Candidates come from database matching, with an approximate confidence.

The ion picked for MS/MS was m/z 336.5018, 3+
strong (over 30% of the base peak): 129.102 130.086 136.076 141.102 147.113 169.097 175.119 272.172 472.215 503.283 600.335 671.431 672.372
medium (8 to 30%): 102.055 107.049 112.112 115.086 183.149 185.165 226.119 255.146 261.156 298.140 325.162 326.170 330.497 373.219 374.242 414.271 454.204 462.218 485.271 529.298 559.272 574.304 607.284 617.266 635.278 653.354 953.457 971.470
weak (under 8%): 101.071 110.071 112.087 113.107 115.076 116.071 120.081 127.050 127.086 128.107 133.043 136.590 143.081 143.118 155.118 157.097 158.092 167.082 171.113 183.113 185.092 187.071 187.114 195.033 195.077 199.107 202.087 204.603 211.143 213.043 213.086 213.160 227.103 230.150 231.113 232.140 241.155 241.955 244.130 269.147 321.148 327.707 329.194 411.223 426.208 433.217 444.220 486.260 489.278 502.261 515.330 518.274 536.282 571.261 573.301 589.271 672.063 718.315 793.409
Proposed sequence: ERGEYTPR (prob. 98%)
Modifications: none; Chemical formula: C42H66N14O15; Theoretical neutral mass: 1006.4832 Da; Mass error: +0.4 ppm; Explained intensity: 29%; Neutral mass: 1006.484 Da; Order not fixed by the main ion series: E1-E4
Ion assignments:
ion	m/z
a1	102.06
imm. R-NH3	112.09
imm. Y	136.08
y2 2+	136.59
y1-NH3	158.09
y1	175.12
y3 2+	187.11
y2-NH3	255.15
y2	272.17
b3-H2O	325.16
parent-H2O 3+	330.50
y3	373.22
a4	444.22
b4-H2O	454.20
b4	472.22
y4-H2O	518.27
y4	536.28
a5	607.28
b5-H2O	617.27
b5	635.28
b6-H2O	718.32

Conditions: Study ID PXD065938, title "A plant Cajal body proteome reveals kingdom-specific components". The origin of the sample is Nicotiana benthamiana. The sample: material: leaf nuclear fractions and isolated Cajal bodies; extract: fluorescence-activated sorted nuclei and particles, crosslink reversed; method: label-free, Orbitrap Exploris 480, top20 HCD; pooled peak list. Proteins were digested with trypsin. Peaks come from MaxQuant's processed lists, in which most multiply charged fragments are given as 1+.